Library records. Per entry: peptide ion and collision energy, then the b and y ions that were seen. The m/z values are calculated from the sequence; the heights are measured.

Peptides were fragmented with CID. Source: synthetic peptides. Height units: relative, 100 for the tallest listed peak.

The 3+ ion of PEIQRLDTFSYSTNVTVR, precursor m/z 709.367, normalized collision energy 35
227.103: 8 <b2>
274.187: 5 <y2>
312.677: 3 <b5^2>
340.187: 5 <b3>
345.201: 3 <y6^2>
369.219: 5 <b6^2>
375.235: 31 <y3>
426.732: 31 <b7^2>
468.245: 18 <b4>
470.248: 6 <y8^2>
474.303: 17 <y4>
477.256: 28 <b8^2>
513.764: 5 <y9^2>
550.790: 25 <b9^2>
587.299: 5 <y10^2>
588.346: 41 <y5>
594.306: 43 <b10^2>
624.346: 12 <b5>
637.822: 8 <y11^2>
675.838: 34 <b11^2>
689.394: 69 <y6>
695.336: 6 <y12^2>
719.354: 5 <b12^2>
737.430: 6 <b6>
751.878: 4 <y13^2>
769.878: 6 <b13^2>
776.426: 100 <y7>
826.899: 12 <b14^2>
829.928: 9 <y14^2>
852.457: 17 <b7>
876.434: 33 <b15^2>
893.958: 16 <y15^2>
926.957: 6 <b16^2>
939.489: 49 <y8>
950.500: 67 <y16^2>
953.505: 15 <b8>
976.492: 17 <b17^2>
1015.021: 15 <y17^2>
1026.521: 47 <y9>
1100.573: 18 <b9>
1173.590: 6 <y10>
1187.605: 9 <b10>
1274.638: 5 <y11>
1350.669: 4 <b11>
1437.701: 2 <b12>

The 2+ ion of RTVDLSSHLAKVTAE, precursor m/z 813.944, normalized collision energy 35
434.748: 2 <y8^2>
448.733: 9 <b8^2>
472.251: 24 <b4>
505.275: 14 <b9^2>
540.793: 16 <b10^2>
547.309: 8 <y5>
585.336: 7 <b5>
604.841: 29 <b11^2>
618.346: 8 <y6>
654.375: 56 <b12^2>
672.367: 5 <b6>
685.370: 5 <y13^2>
704.899: 38 <b13^2>
731.430: 39 <y7>
740.418: 100 <b14^2>
759.400: 9 <b7>
868.489: 3 <y8>
896.458: 13 <b8>
955.521: 2 <y9>
1009.543: 22 <b9>
1042.553: 2 <y10>
1080.580: 21 <b10>
1155.637: 16 <y11>
1208.675: 6 <b11>

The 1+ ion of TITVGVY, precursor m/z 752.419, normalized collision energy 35
281.150: 1 <y2>
316.187: 1 <b3>
338.171: 3 <y3>
415.255: 7 <b4>
437.239: 12 <y4>
472.277: 10 <b5>
538.287: 30 <y5>
571.345: 100 <b6>

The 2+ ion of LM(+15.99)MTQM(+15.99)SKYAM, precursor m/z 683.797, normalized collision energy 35
221.095: 5 <y2>
261.127: 8 <b2>
373.664: 3 <y6^2>
384.159: 5 <y3>
392.167: 3 <b3>
437.694: 1 <y7^2>
488.217: 1 <y8^2>
492.222: 6 <b8^2>
493.215: 3 <b4>
512.254: 6 <y4>
553.738: 6 <y9^2>
573.753: 39 <b9^2>
599.286: 14 <y5>
609.272: 100 <b10^2>
621.273: 6 <b5>
627.255: 7 <y10^2>
746.321: 5 <y6>
768.309: 11 <b6>
855.341: 8 <b7>
874.380: 4 <y7>
975.427: 7 <y8>
983.436: 14 <b8>
1106.468: 19 <y9>
1146.499: 13 <b9>
1217.536: 7 <b10>

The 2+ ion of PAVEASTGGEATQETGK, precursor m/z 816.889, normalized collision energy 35
268.166: 10 <b3>
305.182: 12 <y3>
397.208: 20 <b4>
434.225: 13 <y4>
468.245: 31 <b5>
555.277: 13 <b6>
562.283: 12 <y5>
656.325: 9 <b7>
663.331: 28 <y6>
683.310: 2 <y14^2>
713.346: 7 <b8>
732.844: 14 <y15^2>
734.368: 39 <y7>
768.363: 2 <y16^2>
770.368: 5 <b9>
863.411: 19 <y8>
899.411: 20 <b10>
920.432: 50 <y9>
970.448: 14 <b11>
977.453: 100 <y10>
1071.495: 8 <b12>
1078.501: 59 <y11>
1165.533: 84 <y12>
1199.554: 8 <b13>
1236.570: 45 <y13>
1328.596: 15 <b14>
1365.613: 26 <y14>
1429.644: 10 <b15>
1464.681: 8 <y15>
1486.666: 3 <b16>
1535.718: 1 <y16>

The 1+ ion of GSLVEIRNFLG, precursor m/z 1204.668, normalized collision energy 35
486.256: 3 <b5>
599.340: 4 <b6>
606.336: 7 <y5>
719.420: 100 <y6>
755.441: 25 <b7>
848.462: 4 <y7>
869.484: 14 <b8>
947.531: 5 <y8>
1016.552: 12 <b9>
1060.615: 7 <y9>
1129.636: 38 <b10>
1147.647: 4 <y10>

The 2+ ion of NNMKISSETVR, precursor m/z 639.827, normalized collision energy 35
229.093: 16 <b2>
274.187: 1 <y2>
360.134: 24 <b3>
375.235: 8 <y3>
460.264: 8 <y8^2>
488.229: 7 <b4>
503.237: 1 <b9^2>
504.278: 16 <y4>
525.784: 9 <y9^2>
552.771: 1 <b10^2>
582.806: 11 <y10^2>
591.310: 17 <y5>
601.313: 25 <b5>
678.342: 89 <y6>
688.345: 4 <b6>
775.377: 1 <b7>
791.426: 100 <y7>
904.419: 4 <b8>
919.521: 45 <y8>
1050.561: 15 <y9>
1104.535: 5 <b10>

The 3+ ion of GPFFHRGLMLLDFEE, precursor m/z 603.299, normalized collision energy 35
277.103: 4 <y2>
424.171: 2 <y3>
522.266: 2 <b9^2>
539.198: 5 <y4>
578.808: 3 <b10^2>
586.277: 2 <b5>
635.350: 8 <b11^2>
692.863: 29 <b12^2>
766.398: 53 <b13^2>
830.919: 100 <b14^2>

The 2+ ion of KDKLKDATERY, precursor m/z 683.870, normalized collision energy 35
244.129: 10 <b2>
320.158: 1 <y5^2>
338.182: 11 <y2>
372.224: 9 <b3>
450.761: 2 <b8^2>
467.225: 35 <y3>
485.308: 20 <b4>
498.261: 4 <y8^2>
515.282: 1 <b9^2>
562.309: 100 <y9^2>
568.273: 14 <y4>
593.333: 55 <b10^2>
613.403: 24 <b5>
619.822: 89 <y10^2>
639.310: 89 <y5>
728.430: 32 <b6>
754.337: 74 <y6>
799.467: 6 <b7>
882.432: 72 <y7>
900.515: 6 <b8>
995.516: 40 <y8>
1029.557: 11 <b9>
1123.611: 23 <y9>
1238.638: 8 <y10>

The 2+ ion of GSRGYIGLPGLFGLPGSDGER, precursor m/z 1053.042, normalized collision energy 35
361.183: 28 <y3>
476.210: 2 <y4>
563.242: 1 <y5>
620.263: 1 <y6>
634.331: 2 <b6>
638.346: 1 <b13^2>
651.328: 1 <y13^2>
691.352: 4 <b7>
717.316: 19 <y7>
804.436: 16 <b8>
830.400: 4 <y8>
887.422: 8 <y9>
901.489: 2 <b9>
958.510: 4 <b10>
981.016: 6 <y19^2>
1024.532: 10 <y20^2>
1034.490: 19 <y10>
1071.595: 3 <b11>
1147.574: 3 <y11>
1204.596: 3 <y12>
1218.663: 7 <b12>
1275.684: 5 <b13>
1301.648: 44 <y13>
1388.769: 28 <b14>
1414.733: 4 <y14>
1471.754: 15 <y15>
1542.843: 2 <b16>
1584.838: 4 <y16>
1629.875: 2 <b17>
1744.902: 100 <b18>
1747.901: 2 <y17>
1804.923: 9 <y18>
1930.966: 13 <b20>

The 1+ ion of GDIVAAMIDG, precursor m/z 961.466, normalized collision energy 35
456.245: 2 <b5>
506.228: 1 <y5>
527.282: 12 <b6>
577.265: 3 <y6>
658.323: 44 <b7>
676.333: 2 <y7>
771.407: 100 <b8>
789.417: 1 <y8>
886.434: 40 <b9>